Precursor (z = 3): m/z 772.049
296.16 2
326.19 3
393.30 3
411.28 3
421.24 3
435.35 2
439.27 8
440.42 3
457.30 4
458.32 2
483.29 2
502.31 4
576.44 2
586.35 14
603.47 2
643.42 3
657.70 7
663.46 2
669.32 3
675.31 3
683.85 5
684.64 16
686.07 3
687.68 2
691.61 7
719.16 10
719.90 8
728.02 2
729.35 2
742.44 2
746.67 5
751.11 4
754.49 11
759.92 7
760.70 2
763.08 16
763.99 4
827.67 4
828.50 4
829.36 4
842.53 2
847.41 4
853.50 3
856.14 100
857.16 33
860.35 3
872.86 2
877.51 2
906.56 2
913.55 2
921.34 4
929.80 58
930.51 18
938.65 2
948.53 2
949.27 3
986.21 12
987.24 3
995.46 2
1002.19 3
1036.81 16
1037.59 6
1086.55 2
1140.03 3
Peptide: EITLFGESAGGNAAMLHTMVHK (strong)
Modifications: none
Elemental formula: C100H160N28O31S2
Theoretical neutral mass: 2313.1246 Da
Share of listed intensity explained: 58%
From protein: Carboxylic ester hydrolase (ACA1_183640, L8H9L6)
Residues: 200-221
Taxon: Acanthamoeba castellanii
Peak assignments: y13^2+ 683.85, y14^2+ 719.16, y15^2+ 763.08, y16^2+ 827.67, y17^2+ 856.14, y18^2+ 929.80, y19^2+ 986.21, y20^2+ 1036.81, b4 457.30, b9 948.53, b3-H2O 326.19, b5-H2O 586.35, b6-H2O 643.42, b9-H2O 930.51, b4-H2O or b8^2+ 439.27, b4 M+1 458.32

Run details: The sample analysed here came from Acanthamoeba castellanii. The study characterises extracellular vesicles released by the free-living amoeba Acanthamoeba castellanii and tests their effects on host cells. Vesicles purified from culture supernatant were profiled by label-free LC-MS/MS proteomics in a single run. The sample: strain: ATCC 30010; material: extracellular vesicles from culture supernatant; medium: PYG medium (proteose peptone yeast extract glucose); extract: exosome-like vesicle protein, trypsin digest, desalted. Enzyme: trypsin. The spectra come from LTQ Orbitrap, and fragmentation was by CID. The fragment scans are low resolution (about ±0.5 m/z).